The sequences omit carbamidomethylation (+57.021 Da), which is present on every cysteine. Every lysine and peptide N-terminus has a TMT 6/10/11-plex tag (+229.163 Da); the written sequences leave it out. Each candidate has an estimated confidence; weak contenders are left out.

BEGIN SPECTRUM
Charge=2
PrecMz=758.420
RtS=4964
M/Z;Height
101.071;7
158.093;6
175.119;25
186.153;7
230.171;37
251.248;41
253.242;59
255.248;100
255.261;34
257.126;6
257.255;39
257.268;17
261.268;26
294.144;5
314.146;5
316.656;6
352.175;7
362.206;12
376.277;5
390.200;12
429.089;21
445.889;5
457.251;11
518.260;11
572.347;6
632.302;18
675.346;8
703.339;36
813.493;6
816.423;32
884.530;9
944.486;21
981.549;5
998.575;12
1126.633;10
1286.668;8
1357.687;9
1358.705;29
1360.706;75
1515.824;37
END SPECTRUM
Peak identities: 175.119 is y1 +R; 572.347 is y5; 813.493 is y7 +LQ; 884.530 is y8 +A; 998.575 is y9 +N; 1126.633 is y10 +Q; 390.200 is b1 +C; 518.260 is b2 +Q; 632.302 is b3 +N; 703.339 is b4 +A; 816.423 is b5 +L; 944.486 is b6 +Q; 158.093 is y1-NH3; 981.549 is y9-NH3; 362.206 is a1; 675.346 is a4; 1515.824 is precursor; 314.146 is int QNA; 101.071 is immonium Q; 230.171 is intact tag
Likeliest peptide: CQNALQQVVAR
Match confidence: high
Modified residues: only the fixed ones; Theoretical neutral mass: 1514.8190 Da; Explained intensity: 38%; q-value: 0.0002; Protein: glutamine--fructose-6-phosphate transaminase (isomerizing) (A0A3Q2FRW6); Position in protein: 603-613; Species: Cyprinodon variegatus

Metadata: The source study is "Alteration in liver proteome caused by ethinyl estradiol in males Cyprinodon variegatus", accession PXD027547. Sample from Cyprinodon variegatus. The sample: run type: fraction series; material: liver; sex: male; TMT mix: 5 ethinyl estradiol 100 ng/L pools and 5 solvent control (DMSO) pools; time: 7 days exposure. For digestion, trypsin was used. Acquisition was done on LTQ Orbitrap Elite.